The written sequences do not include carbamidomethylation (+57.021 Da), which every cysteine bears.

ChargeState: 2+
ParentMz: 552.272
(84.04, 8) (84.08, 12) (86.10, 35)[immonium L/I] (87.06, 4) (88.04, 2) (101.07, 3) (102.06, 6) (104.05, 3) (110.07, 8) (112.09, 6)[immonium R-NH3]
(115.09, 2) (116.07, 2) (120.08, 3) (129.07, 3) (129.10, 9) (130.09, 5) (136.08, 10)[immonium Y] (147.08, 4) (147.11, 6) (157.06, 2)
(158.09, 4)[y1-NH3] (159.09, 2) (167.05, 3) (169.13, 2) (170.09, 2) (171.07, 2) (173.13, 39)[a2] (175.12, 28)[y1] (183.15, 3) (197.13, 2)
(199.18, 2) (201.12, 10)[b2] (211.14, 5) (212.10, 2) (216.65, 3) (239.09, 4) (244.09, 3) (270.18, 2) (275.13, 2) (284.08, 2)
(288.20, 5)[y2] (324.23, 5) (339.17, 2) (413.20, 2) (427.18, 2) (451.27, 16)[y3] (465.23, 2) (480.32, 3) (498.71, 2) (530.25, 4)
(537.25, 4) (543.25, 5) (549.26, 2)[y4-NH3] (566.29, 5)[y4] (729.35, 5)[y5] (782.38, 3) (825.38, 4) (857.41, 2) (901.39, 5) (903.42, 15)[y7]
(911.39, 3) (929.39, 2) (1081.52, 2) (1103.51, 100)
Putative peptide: SLSSYN(deam)YIR
Match confidence: high, 99%
Calculated monoisotopic mass: 1102.5295 Da | Source protein: Unconventional myosin-Id (Myo1d, Q63357) | Precursor neutral mass: 1102.529 Da | Residues whose order the peaks leave open: S1-L2

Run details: In terms of species, the sample is from Rattus norvegicus. Conditions of this sample: material: bone marrow mesenchymal stem cells (lysate); pull-down: IgG control; extract: immunoprecipitate. Proteins were cut into peptides with trypsin. Spectra from Q Exactive. Processing: isotope clusters collapsed and converted to charge 1; other peaks left as measured.